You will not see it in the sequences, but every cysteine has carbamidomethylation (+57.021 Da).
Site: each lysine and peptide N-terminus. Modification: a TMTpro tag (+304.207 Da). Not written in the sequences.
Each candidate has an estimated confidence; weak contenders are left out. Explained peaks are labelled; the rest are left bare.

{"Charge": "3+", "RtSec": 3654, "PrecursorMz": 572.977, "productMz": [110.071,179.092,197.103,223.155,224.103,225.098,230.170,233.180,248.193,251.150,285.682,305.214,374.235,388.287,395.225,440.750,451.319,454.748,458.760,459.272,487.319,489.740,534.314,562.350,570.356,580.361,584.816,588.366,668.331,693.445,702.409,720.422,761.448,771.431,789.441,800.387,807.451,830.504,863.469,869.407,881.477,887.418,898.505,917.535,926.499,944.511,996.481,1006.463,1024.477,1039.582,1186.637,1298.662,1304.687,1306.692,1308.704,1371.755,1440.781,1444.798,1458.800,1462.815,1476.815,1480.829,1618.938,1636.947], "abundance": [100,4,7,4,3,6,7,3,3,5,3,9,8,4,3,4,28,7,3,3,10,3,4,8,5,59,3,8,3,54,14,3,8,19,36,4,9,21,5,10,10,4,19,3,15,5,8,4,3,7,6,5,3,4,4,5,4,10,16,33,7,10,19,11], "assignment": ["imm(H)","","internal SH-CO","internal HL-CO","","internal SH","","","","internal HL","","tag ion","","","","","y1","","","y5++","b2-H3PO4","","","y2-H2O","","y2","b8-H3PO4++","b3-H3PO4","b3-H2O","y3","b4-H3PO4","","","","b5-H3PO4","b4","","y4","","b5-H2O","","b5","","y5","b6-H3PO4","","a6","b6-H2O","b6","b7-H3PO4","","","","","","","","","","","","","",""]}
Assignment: S(+79.97)LTNSHLEK (confidence 0.98)
Calculated mass: 1715.9104 Da | Explained intensity: 61% | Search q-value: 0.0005 | Protein match: Sodium-coupled neutral amino acid symporter 1 (Slc38a1, Q9JM15) | Measured neutral mass: 1715.909 Da | Order not shown by the fragments: S1-N4

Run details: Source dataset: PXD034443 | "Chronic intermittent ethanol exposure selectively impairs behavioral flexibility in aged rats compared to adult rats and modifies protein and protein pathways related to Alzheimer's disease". Sample species: Rattus norvegicus. Experimental condition: material: hippocampus; time: aged (70 weeks old at start); extract: phosphopeptide enrichment; tmt mix: ethanol gavage and water gavage rats; fraction: 11. Digestion: trypsin. Spectra were acquired on Q Exactive HF.